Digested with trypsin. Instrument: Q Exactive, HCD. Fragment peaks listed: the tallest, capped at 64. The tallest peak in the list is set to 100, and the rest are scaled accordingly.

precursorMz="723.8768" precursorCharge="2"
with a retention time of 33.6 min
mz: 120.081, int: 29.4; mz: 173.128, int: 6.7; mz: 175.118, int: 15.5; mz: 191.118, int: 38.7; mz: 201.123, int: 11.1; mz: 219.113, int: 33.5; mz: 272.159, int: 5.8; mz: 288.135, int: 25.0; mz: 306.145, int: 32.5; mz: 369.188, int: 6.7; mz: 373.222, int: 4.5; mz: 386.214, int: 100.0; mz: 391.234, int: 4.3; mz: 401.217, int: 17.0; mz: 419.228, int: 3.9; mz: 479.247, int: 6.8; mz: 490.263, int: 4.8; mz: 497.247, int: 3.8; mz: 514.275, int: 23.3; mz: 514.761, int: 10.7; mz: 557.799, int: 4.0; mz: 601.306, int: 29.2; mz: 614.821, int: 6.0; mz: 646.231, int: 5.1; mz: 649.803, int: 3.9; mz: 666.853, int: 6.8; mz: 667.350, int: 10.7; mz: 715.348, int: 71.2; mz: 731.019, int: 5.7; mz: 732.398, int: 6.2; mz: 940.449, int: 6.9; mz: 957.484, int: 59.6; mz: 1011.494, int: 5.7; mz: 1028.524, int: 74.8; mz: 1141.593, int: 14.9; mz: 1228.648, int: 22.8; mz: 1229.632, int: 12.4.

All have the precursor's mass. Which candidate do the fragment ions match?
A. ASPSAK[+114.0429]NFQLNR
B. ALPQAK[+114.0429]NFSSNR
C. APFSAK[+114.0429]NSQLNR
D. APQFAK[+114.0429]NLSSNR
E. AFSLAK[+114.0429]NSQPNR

E, sequence AFSLAK[+114.0429]NSQPNR. Count the b and y ions that match: 1 for A, 2 for B, 1 for C, 1 for D and 17 for E.

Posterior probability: 99%
Fragment assignments: imm F = 120.081; internal SL-CO = 173.128; y1 = 175.118; a2 = 191.118; internal SL = 201.123; b2 = 219.113; internal SLA = 272.159; b3-H2O = 288.135; b3 = 306.145; y3-NH3 = 369.188; y3 = 386.214; a4 = 391.234; b4-H2O = 401.217; b4 = 419.228; y7++ = 479.247; b5 = 490.263; y4-NH3 = 497.247; y4 = 514.275; y8++ = 514.761; y5 = 601.306; y10++ = 614.821; y6 = 715.348; b6 = 732.398; y7-NH3 = 940.449; y7 = 957.484; y8-NH3 = 1011.494; y8 = 1028.524; y9 = 1141.593; y10 = 1228.648